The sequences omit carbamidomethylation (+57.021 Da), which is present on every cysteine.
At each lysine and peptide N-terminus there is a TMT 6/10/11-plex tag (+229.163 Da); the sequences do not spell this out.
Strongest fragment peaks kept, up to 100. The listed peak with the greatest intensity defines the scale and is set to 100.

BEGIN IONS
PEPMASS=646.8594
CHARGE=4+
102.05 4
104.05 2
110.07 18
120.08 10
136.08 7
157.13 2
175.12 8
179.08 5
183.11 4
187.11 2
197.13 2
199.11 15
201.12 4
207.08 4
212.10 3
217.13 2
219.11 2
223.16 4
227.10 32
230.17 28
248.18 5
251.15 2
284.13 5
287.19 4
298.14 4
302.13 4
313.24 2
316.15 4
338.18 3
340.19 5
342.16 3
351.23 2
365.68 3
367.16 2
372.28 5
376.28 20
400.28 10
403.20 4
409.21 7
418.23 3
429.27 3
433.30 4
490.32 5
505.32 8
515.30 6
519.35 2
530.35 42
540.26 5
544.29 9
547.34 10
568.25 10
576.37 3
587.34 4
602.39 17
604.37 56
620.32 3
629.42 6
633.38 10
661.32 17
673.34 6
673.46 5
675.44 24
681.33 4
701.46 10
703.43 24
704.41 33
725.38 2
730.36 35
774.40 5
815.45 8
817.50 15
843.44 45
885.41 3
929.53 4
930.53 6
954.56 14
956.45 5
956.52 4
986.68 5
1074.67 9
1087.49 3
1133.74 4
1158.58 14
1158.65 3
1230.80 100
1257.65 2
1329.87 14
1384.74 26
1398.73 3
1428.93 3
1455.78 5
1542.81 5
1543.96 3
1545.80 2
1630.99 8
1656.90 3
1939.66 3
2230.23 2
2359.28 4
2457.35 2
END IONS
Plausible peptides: {"GLFGVPELSAPEGFHIAQEK": 0.99}
PTMs: only the fixed ones
Monoisotopic mass: 2583.4103 Da
Error: -0.7 ppm
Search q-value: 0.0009
Neutral mass: 2583.408 Da
Interpreted peaks: {"604.37": "b(4)", "704.41": "y(4)", "230.17": "cleaved tag", "1384.74": "y(10)", "703.43": "b(5)", "675.44": "a(5)", "376.28": "y(1)", "110.07": "imm. H", "817.50": "y(5)", "954.56": "y(6)", "547.34": "b(3)", "568.25": "internal PEGFH", "633.38": "y(3)", "400.28": "b(2)", "120.08": "imm. F", "505.32": "y(2)", "372.28": "a(2)", "340.19": "internal PEL", "1542.81": "y(12)", "284.13": "internal PEG", "1455.78": "y(11)", "929.53": "b(7)", "298.14": "internal APE", "681.33": "internal PEGFHI", "102.05": "imm. E", "287.19": "b(1)", "342.16": "internal GFH", "1158.65": "y(8)", "576.37": "a(4)", "519.35": "a(3)"}

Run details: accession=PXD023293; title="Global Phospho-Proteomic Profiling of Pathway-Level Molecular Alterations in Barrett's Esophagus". The sample was prepared from Homo sapiens. Sample conditions: material: esophageal biopsy; multiplexed: Barrett's esophagus, paired adjacent normal and non-Barrett's control biopsies. Digestion of the proteins employed trypsin. The data come from Q Exactive HF-X. Where isotope peaks gave a fragment's charge, it was converted to its singly charged m/z.